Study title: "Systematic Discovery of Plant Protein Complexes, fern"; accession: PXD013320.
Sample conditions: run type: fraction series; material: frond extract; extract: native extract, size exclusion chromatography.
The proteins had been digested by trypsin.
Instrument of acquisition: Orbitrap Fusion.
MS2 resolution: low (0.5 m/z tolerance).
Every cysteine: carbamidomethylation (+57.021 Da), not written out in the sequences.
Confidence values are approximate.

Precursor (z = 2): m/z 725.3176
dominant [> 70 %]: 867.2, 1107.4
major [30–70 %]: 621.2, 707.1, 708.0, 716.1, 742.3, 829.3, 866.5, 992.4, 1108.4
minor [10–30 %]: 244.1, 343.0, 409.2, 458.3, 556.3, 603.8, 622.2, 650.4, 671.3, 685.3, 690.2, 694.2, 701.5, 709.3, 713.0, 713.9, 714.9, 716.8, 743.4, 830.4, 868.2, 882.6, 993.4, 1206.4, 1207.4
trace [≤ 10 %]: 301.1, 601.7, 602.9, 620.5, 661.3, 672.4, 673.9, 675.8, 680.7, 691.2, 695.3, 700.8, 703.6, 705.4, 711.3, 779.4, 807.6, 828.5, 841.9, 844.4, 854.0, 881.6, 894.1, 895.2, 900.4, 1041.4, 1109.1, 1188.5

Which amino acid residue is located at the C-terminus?
R, arginine.

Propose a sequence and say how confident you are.
DGAVDYSADFFSR
Assignment confidence: confident

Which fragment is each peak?
409.2 = y3+ | 556.3 = y4+ | 671.3 = y5+ | 742.3 = y6+ | 829.3 = y7+ | 992.4 = y8+ | 1107.4 = y9+ | 1206.4 = y10+ | 603.8 = y10++ | 244.1 = b3+ | 343.0 = b4+ | 458.3 = b5+ | 621.2 = b6+ | 779.4 = b8+ | 1041.4 = b10+ | 690.2 = b7-H2O+ | 1188.5 = b11+ or y10-H2O+ | 716.1 = precursor-H2O++ | 622.2 = b6+ 13C | 672.4 = y5+ 13C | 743.4 = y6+ 13C | 830.4 = y7+ 13C | 993.4 = y8+ 13C | 1108.4 = y9+ 13C | 1207.4 = y10+ 13C

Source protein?
asparagine--tRNA ligase (KP509_03G038800, A0A8T2V370), residues 320 to 332.

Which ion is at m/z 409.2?
m/z 409.2 = y3+; the last 3 residues (FSR), charge 1+.

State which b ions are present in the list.
b3, b4, b5, b6, b8 and b10.